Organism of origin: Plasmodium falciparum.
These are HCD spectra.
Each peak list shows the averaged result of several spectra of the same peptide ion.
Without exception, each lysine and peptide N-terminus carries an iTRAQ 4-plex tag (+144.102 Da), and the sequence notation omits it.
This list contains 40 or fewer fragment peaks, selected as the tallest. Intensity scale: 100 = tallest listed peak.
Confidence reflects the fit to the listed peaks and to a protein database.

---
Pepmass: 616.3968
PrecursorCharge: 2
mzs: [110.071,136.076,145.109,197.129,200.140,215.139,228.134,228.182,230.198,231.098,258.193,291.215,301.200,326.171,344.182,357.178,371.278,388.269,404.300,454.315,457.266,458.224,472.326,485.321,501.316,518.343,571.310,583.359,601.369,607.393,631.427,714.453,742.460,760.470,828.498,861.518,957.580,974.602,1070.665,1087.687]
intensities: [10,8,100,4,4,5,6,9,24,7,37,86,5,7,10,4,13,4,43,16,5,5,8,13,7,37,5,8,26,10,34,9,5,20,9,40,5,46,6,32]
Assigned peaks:
291.215 → y(1) +K
404.300 → y(2) +L
518.343 → y(3) +N
631.427 → y(4) +L
760.470 → y(5) +E
861.518 → y(6) +T
974.602 → y(7) +L
258.193 → b(1) +I
371.278 → b(2) +L
472.326 → b(3) +T
601.369 → b(4) +E
714.453 → b(5) +L
828.498 → b(6) +N
501.316 → y(3)-NH3
742.460 → y(5)-H2O
957.580 → y(7)-NH3
454.315 → b(3)-H2O
583.359 → b(4)-H2O
230.198 → a(1)
607.393 → p-H2O^2
197.129 → int(LT-H2O)
200.140 → int(LN-CO)
215.139 → int(LT)
228.134 → int(LN)
231.098 → int(TE)
326.171 → int(LTE-H2O)
344.182 → int(LTE)
357.178 → int(ELN)
457.266 → int(LTEL)
458.224 → int(TELN)
145.109 → whole tag
Best hit: ILTELNLK (99%)
Modifications: only the fixed ones; Matched intensity: 87%; Bonds covered: 7 of 7; Residues the ladder does not order: none